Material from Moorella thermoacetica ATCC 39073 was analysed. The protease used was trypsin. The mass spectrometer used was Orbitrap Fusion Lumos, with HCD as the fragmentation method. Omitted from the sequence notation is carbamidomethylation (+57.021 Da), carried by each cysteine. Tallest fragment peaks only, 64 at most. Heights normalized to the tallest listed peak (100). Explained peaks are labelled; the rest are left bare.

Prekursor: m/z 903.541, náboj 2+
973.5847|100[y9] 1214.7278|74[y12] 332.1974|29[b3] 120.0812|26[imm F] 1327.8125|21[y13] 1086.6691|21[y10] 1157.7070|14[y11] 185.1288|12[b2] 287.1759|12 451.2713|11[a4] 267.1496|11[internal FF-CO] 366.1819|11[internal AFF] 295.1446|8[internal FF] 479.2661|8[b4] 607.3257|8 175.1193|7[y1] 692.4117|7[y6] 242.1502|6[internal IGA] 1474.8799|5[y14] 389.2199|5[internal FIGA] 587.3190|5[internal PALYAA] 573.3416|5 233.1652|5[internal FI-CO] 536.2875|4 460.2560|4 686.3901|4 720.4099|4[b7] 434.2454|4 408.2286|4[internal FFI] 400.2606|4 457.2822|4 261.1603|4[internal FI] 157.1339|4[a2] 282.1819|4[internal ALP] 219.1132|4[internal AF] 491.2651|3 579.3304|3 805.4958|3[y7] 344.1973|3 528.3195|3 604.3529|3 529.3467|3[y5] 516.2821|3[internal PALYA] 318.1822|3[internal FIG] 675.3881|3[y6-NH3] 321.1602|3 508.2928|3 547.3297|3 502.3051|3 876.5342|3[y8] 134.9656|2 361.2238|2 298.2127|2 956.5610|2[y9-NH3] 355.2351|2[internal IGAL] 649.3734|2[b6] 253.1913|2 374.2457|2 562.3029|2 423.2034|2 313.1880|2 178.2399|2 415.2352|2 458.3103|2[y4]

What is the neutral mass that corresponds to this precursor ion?
From (m/z − 1.00728) × 2 we get 1805.067 Da.

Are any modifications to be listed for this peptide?
No modifications to list.

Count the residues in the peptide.
Peptide length = 17 residues.

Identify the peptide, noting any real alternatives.
LAFFIGALPALYAAVLR
How sure: 99%

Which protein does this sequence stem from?
Major facilitator superfamily MFS_1 (Moth_2413, Q2RFU4), residues 173 to 189 (shared; other genes: 2).

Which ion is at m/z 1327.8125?
That's y13 at m/z 1327.8125, in other words the last 13 residues (IGALPALYAAVLR), charge 1+.